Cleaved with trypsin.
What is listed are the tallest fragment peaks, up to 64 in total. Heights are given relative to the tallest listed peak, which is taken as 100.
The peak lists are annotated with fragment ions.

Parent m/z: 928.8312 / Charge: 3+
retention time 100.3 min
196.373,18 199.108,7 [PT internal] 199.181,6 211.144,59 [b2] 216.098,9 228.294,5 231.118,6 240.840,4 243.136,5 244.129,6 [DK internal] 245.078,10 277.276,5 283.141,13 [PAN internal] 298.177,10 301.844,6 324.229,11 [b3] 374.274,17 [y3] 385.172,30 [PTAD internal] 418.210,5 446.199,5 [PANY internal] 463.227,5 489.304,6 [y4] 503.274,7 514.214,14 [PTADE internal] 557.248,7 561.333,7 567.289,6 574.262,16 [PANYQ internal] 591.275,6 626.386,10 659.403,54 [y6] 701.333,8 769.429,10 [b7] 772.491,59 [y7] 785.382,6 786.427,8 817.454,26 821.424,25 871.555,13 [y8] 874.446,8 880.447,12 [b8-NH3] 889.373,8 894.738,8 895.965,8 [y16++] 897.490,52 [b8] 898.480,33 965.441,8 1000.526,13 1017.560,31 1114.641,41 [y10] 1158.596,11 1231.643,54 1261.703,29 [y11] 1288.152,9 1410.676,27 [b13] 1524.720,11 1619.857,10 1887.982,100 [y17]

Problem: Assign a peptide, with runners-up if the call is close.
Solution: LPLPANYQPTADELFDQVLGLDKVK - near certain, 99%

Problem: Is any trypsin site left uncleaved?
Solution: Yes, 1: after K23.

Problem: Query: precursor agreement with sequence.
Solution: Compared with the calculated m/z (928.8321), the error amounts to -1.0 ppm.

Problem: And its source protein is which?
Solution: Uncharacterized protein (SMACR_00137, A0A8S8ZMI0), residues 248 to 272.